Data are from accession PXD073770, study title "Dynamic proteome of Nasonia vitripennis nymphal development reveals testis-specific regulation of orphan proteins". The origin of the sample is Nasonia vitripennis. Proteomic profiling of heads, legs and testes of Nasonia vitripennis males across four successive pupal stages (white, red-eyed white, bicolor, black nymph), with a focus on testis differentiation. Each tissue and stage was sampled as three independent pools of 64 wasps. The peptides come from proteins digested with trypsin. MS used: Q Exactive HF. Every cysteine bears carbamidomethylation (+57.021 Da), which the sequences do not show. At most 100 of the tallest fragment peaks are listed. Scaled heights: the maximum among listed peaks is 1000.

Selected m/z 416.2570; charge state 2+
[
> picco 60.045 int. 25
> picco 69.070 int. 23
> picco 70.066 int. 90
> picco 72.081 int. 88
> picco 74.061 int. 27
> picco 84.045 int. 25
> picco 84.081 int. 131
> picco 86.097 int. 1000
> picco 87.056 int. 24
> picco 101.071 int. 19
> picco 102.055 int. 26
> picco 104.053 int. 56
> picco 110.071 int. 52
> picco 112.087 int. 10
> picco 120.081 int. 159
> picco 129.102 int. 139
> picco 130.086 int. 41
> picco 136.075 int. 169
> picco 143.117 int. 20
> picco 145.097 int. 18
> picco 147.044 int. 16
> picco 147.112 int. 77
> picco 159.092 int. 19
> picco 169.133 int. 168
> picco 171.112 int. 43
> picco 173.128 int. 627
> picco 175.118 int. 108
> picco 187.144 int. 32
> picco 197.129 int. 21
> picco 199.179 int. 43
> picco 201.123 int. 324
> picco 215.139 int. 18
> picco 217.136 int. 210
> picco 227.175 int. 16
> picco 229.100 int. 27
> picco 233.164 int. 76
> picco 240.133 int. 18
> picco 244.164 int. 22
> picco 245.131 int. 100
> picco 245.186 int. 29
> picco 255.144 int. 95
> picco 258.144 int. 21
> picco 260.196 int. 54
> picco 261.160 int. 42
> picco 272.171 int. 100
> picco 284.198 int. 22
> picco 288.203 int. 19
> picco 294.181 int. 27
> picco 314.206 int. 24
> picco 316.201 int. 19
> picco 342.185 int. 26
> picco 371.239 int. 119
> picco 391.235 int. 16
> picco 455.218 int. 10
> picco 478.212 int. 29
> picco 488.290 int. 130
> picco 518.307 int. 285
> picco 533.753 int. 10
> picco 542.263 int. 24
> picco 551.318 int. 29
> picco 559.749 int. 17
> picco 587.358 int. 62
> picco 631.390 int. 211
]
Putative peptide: SLLFVPR (99%)
Modifications: none
Formula: C40H66N10O9
Monoisotopic mass: 830.5014 Da
Precursor error: -2.4 ppm
Intensity explained: 66%
Backbone bonds with an ion: 5 of 6
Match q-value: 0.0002
Source protein: Heat shock protein 83 (100114164, A0A7M7G1R4)
Protein positions: 390-396
Neutral mass: 830.499 Da
Assignments: 60.045 -> a_1, 70.066 -> imm P, 72.081 -> imm V, 86.097 -> imm L/I, 112.087 -> imm R-NH3, 120.081 -> imm F, 169.133 -> int. VP-CO, 173.128 -> a_2, 175.118 -> y_1, 197.129 -> int. VP, 199.179 -> int. LL-CO, 201.123 -> b_2, 227.175 -> int. LL, 233.164 -> int. LF-CO, 255.144 -> y_2-NH3, 261.160 -> int. LF, 272.171 -> y_2, 314.206 -> b_3, 316.201 -> y_5(2+), 371.239 -> y_3, 518.307 -> y_4, 631.390 -> y_5